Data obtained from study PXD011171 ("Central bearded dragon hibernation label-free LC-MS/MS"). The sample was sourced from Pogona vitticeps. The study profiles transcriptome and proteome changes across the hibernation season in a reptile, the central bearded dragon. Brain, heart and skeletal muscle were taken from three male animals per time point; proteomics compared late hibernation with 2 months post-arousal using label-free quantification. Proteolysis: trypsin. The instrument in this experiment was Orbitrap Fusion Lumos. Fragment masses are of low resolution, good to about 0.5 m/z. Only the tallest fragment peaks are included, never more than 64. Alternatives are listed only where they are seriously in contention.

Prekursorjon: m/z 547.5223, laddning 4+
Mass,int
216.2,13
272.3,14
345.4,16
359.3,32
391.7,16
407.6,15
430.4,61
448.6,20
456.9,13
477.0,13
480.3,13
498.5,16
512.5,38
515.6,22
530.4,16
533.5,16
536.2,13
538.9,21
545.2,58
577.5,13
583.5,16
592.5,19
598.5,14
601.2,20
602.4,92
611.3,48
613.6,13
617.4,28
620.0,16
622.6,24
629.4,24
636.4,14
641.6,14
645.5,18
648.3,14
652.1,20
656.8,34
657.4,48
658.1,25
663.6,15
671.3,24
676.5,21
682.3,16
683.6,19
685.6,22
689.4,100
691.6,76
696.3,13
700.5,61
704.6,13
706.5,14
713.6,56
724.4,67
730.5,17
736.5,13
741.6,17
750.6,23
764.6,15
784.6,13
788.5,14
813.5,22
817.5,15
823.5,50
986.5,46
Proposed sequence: TDHGAEIVYKSPTVSGDASPR
Assignment confidence: 0.99
Share of listed intensity explained: 46%; Bonds covered: 10 of 20; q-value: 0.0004; From protein: Microtubule-associated protein (LOC110082048, A0ABM5GRP7); Protein positions: 578-598; Taxon: Pogona vitticeps; Residues whose order the peaks leave open: T1-E6, Y9-T13, P20-R21
Assigned peaks:
* 689.4 = y7
* 602.4 = y6
* 691.6 = b13-H2O^2
* 724.4 = b7
* 430.4 = y4
* 700.5 = b13^2
* 545.2 = y5
* 823.5 = b8
* 611.3 = b6
* 986.5 = b9 or y10
* 359.3 = y3
* 671.3 = y7-H2O
* 592.5 = b11-H2O^2 or y12-H2O^2
* 345.4 = y7^2
* 788.5 = y8
* 272.3 = y2
* 784.6 = b15-H2O^2